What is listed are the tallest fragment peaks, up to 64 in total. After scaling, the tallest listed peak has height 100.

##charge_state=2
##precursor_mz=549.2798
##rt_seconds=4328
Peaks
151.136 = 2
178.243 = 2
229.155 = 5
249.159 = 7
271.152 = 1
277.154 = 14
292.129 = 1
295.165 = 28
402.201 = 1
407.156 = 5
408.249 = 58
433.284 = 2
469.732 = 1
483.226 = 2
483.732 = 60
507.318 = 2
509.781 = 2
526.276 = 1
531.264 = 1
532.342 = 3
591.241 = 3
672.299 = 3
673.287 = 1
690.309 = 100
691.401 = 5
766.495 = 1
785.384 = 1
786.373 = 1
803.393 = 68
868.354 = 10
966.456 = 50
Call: YQDPSVLYI (0.95)
Modified residues: none; Precursor mass error: +0.9 ppm; Backbone bonds with an ion: 6 of 8; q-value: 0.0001; Source protein: Histone deacetylase 7 (HDAC7, Q8WUI4); Position in protein: 719-727; Residues whose order the peaks leave open: Y1-Q2, P4-S5
Peak assignments:
| m/z | ion |
|---|---|
| 277.154 | y2-H2O |
| 292.129 | b2 |
| 295.165 | y2 |
| 407.156 | b3 |
| 408.249 | y3 |
| 507.318 | y4 |
| 591.241 | b5 |
| 672.299 | b6-H2O |
| 673.287 | b6-NH3 |
| 690.309 | b6 |
| 691.401 | y6 |
| 785.384 | b7-H2O |
| 786.373 | b7-NH3 |
| 803.393 | b7 |
| 966.456 | b8 |

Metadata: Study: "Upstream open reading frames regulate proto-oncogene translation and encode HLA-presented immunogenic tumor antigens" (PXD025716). Sampled organism(s): Homo sapiens. Sample conditions: material: CD34-enriched hematopoietic progenitor cells from mobilized blood; clinical group: benign (no hematological malignancy); extract: HLA class I peptides (W6/32 immunoaffinity); method: nano-LC-MS/MS, Orbitrap Fusion Lumos, CID, positive. The samples were not digested with a protease. Fragmentation type: CID.